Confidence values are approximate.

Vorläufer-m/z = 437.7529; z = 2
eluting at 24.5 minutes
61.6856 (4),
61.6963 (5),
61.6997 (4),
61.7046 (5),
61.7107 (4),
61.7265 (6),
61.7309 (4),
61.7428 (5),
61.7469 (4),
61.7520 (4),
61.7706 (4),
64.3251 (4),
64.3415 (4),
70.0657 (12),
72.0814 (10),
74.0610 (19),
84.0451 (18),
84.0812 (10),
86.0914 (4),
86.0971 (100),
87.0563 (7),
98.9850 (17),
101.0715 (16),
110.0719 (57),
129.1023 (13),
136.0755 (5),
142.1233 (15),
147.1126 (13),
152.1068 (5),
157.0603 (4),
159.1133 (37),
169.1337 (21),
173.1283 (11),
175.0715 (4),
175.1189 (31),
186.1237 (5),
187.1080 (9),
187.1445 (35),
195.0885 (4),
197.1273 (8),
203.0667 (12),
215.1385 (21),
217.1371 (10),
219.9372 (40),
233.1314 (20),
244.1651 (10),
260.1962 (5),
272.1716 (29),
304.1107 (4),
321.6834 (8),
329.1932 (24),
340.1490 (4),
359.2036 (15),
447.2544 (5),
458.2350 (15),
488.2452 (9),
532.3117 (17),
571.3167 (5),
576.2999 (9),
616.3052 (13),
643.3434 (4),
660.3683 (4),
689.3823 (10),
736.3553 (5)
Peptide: LTQGTNLK (0.95)
Formula: C37H67N11O13 | Monoisotopic mass: 873.4920 Da | Share of listed intensity explained: 35% | Cleavages seen: 4 of 7 | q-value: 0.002 | Protein's organism: Drosophila melanogaster | Measured neutral mass: 873.491 Da | Stretches of unproven order: L1-T2, G4-N6
What each peak is: 147.1126 y1 | 260.1962 y2 | 532.3117 y5 | 660.3683 y6 | 215.1385 b2 | 129.1023 y1-H2O | 643.3434 y6-NH3 | 321.6834 y6-H2O^2 | 197.1273 b2-H2O | 187.1445 a2 | 74.0610 immonium T | 84.0451 immonium Q-NH3 | 84.0812 immonium K-NH3 | 86.0971 immonium L/I | 87.0563 immonium N | 101.0715 immonium Q

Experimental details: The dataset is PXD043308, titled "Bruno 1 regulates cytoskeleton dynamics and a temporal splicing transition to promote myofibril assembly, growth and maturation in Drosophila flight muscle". The material is from Drosophila melanogaster. Recorded for this sample: material: flight muscle. Peptides were produced with trypsin as the protease. Spectra from Q Exactive HF, fragmentation method HCD.